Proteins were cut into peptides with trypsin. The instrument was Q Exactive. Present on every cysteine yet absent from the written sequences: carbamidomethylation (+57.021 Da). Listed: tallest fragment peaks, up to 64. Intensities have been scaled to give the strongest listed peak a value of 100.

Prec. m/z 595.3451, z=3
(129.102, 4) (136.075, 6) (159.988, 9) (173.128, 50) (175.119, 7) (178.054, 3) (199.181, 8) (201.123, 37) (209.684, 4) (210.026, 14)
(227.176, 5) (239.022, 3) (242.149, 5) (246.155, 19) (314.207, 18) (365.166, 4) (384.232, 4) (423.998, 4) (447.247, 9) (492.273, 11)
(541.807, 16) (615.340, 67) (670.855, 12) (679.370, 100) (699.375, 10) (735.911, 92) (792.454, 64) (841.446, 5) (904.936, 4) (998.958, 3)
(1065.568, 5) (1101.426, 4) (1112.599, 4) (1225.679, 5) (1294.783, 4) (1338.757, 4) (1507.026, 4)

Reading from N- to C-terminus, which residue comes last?
R (arginine).

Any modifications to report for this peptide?
Modifications to report: none.

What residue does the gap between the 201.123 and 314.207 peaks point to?
The residue matching the gap of 113.084 is leucine or isoleucine (L/I), residue mass 113.084.

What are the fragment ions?
175.119: y1 +R; 246.155: y2 +A; 699.375: y6; 492.273: y8++ +QR; 541.807: y9++ +V; 615.340: y10++ +F; 679.370: y11++ +Q; 735.911: y12++ +L; 792.454: y13++ +L; 201.123: b2 +SL; 314.207: b3 +L; 670.855: y11-NH3++; 173.128: a2; 199.181: int. LL-CO; 227.176: int. LL; 242.149: int. LQ; 384.232: int. VQR

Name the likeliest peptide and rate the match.
- SLLLQFVQRPQVEAR (0.99)

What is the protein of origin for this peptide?
Uncharacterized protein (C3747_9g87, A0A2V2XLE3, Trypanosoma cruzi), residues 155 to 169; number of other genes with the same peptide: 2.

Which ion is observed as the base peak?
The ion observed at m/z 679.370 is y11++. It represents the last 11 residues (QFVQRPQVEAR), charge 2+.

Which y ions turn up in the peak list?
y1, y2, y6, y8, y9, y10, y11, y12 and y13.

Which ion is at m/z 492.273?
m/z 492.273 is y8++: the last 8 residues (QRPQVEAR), charge 2+.